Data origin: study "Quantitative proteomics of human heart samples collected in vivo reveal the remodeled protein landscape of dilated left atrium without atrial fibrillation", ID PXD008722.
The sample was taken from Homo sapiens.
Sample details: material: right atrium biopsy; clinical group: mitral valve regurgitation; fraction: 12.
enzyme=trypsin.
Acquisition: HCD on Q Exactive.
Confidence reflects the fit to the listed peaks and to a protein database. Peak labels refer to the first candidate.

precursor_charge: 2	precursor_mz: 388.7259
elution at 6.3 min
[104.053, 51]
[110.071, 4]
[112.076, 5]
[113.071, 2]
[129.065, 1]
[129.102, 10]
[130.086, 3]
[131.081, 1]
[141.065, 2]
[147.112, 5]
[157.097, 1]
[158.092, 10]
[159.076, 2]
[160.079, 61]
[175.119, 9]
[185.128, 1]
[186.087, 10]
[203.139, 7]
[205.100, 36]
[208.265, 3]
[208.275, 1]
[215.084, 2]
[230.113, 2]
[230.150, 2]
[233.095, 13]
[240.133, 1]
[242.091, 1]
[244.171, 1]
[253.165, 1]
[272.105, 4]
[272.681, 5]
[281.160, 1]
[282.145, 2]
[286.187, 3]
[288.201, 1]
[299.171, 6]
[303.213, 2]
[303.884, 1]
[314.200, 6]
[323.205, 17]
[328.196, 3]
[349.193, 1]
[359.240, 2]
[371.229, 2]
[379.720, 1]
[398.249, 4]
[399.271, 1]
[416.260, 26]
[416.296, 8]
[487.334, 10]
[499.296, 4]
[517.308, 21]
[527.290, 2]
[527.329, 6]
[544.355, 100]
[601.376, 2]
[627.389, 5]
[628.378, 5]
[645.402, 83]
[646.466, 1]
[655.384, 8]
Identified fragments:
* 147.112 = y(1) +K
* 303.213 = y(2) +R
* 416.296 = y(3) +I
* 487.334 = y(4) +A
* 244.171 = y(4)++
* 544.355 = y(5) +G
* 272.681 = y(5)++
* 645.402 = y(6) +T
* 323.205 = y(6)++
* 233.095 = b(2) +MT
* 129.102 = y(1)-H2O
* 130.086 = y(1)-NH3
* 286.187 = y(2)-NH3
* 399.271 = y(3)-NH3
* 527.329 = y(5)-NH3
* 627.389 = y(6)-H2O
* 628.378 = y(6)-NH3
* 314.200 = y(6)-H2O++
* 215.084 = b(2)-H2O
* 272.105 = b(3)-H2O
* 205.100 = a(2)
* 379.720 = precursor-H2O++
* 129.065 = GA internal
* 131.081 = TG-CO internal
* 141.065 = TG-H2O internal
* 159.076 = TG internal
* 185.128 = AI internal
* 230.113 = TGA internal
* 398.249 = GAIR internal
* 104.053 = imm M
Peptide call: MTGAIRK [very high]
Monoisotopic mass: 775.4374 Da; Intensity explained: 66%; Bonds covered: 6 of 6; From protein: E3 ubiquitin-protein ligase HUWE1 (HUWE1, Q7Z6Z7)